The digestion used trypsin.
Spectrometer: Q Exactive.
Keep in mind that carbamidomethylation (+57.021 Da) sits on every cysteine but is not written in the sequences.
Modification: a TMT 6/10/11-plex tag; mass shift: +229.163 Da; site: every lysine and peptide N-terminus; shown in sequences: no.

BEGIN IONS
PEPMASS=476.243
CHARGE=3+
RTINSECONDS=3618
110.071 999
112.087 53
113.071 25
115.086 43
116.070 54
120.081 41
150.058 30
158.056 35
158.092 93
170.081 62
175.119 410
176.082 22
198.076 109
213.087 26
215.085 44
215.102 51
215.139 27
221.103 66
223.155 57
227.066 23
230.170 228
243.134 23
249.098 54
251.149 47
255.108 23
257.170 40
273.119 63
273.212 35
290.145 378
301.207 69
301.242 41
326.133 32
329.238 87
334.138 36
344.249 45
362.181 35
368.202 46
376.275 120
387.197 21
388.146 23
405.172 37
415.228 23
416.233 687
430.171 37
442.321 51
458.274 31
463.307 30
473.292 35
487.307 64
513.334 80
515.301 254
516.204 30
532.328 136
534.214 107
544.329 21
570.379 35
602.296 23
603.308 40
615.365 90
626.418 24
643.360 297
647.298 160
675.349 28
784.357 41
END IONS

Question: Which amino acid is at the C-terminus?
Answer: It is arginine (R).

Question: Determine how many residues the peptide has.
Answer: Its length is 10 residues.

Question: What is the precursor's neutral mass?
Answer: In daltons, 1425.707, from (m/z − 1.00728) × 3.

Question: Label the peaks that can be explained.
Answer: H immonium (110.071) | b2 (416.233) | y1 (175.119) | y2 (290.145) | b4 (643.360) | b3 (515.301) | intact tag (230.170) | y5 (647.298) | y4 (534.214) | y1-NH3 (158.092) | a4 (615.365) | b1 (301.207) | a3 (487.307) | y2-NH3 (273.119) | internal HL-CO (223.155) | R-NH3 immonium (112.087) | internal DV (215.102) | internal HL (251.149) | y6 (784.357) | y3 (405.172) | a1 (273.212) | y4-H2O (516.204) | internal LE-CO (215.139) | internal LE (243.134) | y3-NH3 (388.146)

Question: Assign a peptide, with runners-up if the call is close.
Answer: ADVQHLEDDR
Confidence: 0.99

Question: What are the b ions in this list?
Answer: b1, b2, b3 and b4.